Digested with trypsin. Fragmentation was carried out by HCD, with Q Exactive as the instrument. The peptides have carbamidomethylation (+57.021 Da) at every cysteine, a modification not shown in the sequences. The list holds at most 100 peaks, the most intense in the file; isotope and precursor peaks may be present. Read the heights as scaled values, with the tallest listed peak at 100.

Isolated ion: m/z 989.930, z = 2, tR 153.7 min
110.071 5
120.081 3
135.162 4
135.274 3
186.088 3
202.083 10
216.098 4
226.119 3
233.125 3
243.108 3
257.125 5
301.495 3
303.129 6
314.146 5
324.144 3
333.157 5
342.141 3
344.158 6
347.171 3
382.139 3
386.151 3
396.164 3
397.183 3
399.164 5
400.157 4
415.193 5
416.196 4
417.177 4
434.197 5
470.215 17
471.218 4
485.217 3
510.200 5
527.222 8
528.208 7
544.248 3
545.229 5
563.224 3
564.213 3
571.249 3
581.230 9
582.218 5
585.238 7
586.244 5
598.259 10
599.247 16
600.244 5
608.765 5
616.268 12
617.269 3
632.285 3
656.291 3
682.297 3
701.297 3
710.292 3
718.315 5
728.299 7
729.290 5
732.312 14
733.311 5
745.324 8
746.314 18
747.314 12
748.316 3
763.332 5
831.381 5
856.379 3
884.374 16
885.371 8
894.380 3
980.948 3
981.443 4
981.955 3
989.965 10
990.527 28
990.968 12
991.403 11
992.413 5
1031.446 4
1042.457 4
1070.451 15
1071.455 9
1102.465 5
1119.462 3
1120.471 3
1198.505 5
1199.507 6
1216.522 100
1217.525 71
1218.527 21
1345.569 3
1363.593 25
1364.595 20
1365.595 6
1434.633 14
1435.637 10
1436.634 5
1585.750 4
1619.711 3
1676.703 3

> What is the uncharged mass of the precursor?
1977.845 Da, from (m/z − 1.00728) × 2.

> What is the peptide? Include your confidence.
{"SNTGGQAFPQCVFDHWQ": "high"}

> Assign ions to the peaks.
110.071: imm. H, 120.081: imm. F, 186.088: internal GQ, 202.083: b2, 216.098: internal NT, 226.119: internal PQ, 243.108: internal GGQ, 257.125: internal GQA, 303.129: b3, 314.146: internal GGQA, 324.144: internal HW, 333.157: y2, 342.141: b4-H2O, 344.158: internal TGGQ, 347.171: internal QAF, 386.151: internal PQC, 399.164: b5-H2O, 417.177: b5, 470.215: y3, 471.218: y3 M+1, 485.217: internal PQCV, 527.222: b6-H2O, 528.208: b6-NH3, 545.229: b6, 585.238: y4, 586.244: internal FDHW, 598.259: b7-H2O, 599.247: b7-NH3, 608.765: y9 2+, 616.268: b7, 617.269: b7 M+1, 632.285: internal PQCVF, 682.297: y10 2+, 732.312: y5, 733.311: y5 M+1, 745.324: b8-H2O, 746.314: b8-NH3, 747.314: internal PQCVFD, 748.316: internal PQCVFD M+1, 763.332: b8, 831.381: y6, 1119.462: y8, 1120.471: y8 M+1, 1198.505: y9-H2O, 1199.507: y9-NH3, 1216.522: y9, 1217.525: y9 M+1, 1218.527: y9 M+2, 1345.569: y10-H2O, 1363.593: y10, 1364.595: y10 M+1, 1365.595: y10 M+2, 1434.633: y11, 1435.637: y11 M+1, 1436.634: y11 M+2, 1619.711: y13

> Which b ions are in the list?
b2, b3, b5, b6, b7 and b8.

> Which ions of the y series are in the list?
y2, y3, y4, y5, y6, y8, y9, y10, y11 and y13.

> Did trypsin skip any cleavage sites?
None present.

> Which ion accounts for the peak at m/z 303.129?
m/z 303.129 is due to b3, that is, the first 3 residues (SNT), charge 1+.